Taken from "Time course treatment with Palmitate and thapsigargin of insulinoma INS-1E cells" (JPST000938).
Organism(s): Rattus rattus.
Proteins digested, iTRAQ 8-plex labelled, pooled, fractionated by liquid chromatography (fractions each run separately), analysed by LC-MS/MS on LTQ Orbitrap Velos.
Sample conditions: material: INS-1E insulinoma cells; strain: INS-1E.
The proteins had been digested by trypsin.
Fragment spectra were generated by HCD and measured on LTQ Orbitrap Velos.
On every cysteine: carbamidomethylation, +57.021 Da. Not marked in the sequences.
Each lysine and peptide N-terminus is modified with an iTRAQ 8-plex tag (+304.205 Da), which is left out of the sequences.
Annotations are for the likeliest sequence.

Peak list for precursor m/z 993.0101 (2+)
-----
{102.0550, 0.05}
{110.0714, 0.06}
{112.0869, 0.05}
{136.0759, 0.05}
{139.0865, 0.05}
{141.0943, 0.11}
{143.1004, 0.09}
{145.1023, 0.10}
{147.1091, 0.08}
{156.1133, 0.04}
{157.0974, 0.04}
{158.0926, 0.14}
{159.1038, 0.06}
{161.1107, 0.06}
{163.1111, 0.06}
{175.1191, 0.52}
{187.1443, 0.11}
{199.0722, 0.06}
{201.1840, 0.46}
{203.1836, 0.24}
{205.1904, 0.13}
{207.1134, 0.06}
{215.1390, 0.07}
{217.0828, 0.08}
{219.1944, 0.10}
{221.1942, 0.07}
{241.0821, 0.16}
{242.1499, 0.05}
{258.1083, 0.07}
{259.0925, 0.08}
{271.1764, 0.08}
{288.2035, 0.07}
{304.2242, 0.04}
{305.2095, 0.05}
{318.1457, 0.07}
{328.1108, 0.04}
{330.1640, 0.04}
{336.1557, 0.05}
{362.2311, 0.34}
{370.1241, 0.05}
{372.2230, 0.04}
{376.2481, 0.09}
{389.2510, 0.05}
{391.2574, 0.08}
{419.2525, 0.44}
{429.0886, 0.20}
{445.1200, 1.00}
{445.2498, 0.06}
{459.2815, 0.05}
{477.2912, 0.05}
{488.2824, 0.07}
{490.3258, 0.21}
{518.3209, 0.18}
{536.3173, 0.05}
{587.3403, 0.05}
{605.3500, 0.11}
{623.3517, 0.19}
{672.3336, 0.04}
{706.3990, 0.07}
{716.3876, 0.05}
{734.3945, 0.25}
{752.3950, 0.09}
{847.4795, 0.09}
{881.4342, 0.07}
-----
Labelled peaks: y1 (175.1191), y2 (288.2035), y3 (389.2510), y4 (536.3173), y5 (623.3517), y6 (752.3950), y7 (881.4342), b1 (362.2311), b2 (419.2525), b3 (518.3209), b4 (605.3500), b5 (734.3945), b6 (847.4795), y1-NH3 (158.0926), y2-NH3 (271.1764), y3-NH3 (372.2230), b4-H2O (587.3403), b5-H2O (716.3876), a2 (391.2574), a3 (490.3258), a5 (706.3990), SFT-H2O internal (318.1457), SEL internal (330.1640), SFT internal (336.1557), imm E (102.0550), imm R-NH3 (112.0869), whole tag (305.2095)
Proposed sequence: GGVSELQEEESFTLR
How sure: 99%
Competing matches: nothing close
Theoretical neutral mass: 1984.0056 Da; Precursor mass error: +0.0 ppm; Bond coverage: 13 of 14; Order not shown by the fragments: Q7-E8